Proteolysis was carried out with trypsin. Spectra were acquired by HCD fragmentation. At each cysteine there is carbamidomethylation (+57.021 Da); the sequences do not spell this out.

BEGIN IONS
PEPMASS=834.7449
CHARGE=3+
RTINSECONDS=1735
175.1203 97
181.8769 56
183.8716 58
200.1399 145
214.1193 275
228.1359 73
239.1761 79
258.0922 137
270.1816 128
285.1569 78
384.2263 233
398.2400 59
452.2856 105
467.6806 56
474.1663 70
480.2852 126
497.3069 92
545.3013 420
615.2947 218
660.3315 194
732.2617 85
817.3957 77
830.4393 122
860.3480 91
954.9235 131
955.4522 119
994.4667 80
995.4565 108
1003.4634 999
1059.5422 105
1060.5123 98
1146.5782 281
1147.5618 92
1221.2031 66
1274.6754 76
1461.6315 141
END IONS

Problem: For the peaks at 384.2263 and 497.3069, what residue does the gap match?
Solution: Spacing 113.0806 -> leucine or isoleucine (L/I), residue mass 113.0841.

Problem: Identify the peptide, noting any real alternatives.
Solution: {"GLVNIPCTDEEKSTQGLDGLAER": "high"}

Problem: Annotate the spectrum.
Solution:
ion	m/z
y1	175.1203
int. NI-CO	200.1399
int. VN	214.1193
int. NI	228.1359
int. PC	258.0922
b3	270.1816
b4	384.2263
int. PCTD	474.1663
b5-NH3	480.2852
b5	497.3069
y5	545.3013
y6	660.3315
y8	830.4393
y17^2	954.9235
y18-H2O^2	994.4667
y18^2	1003.4634
y10	1059.5422
y11	1146.5782
y12	1274.6754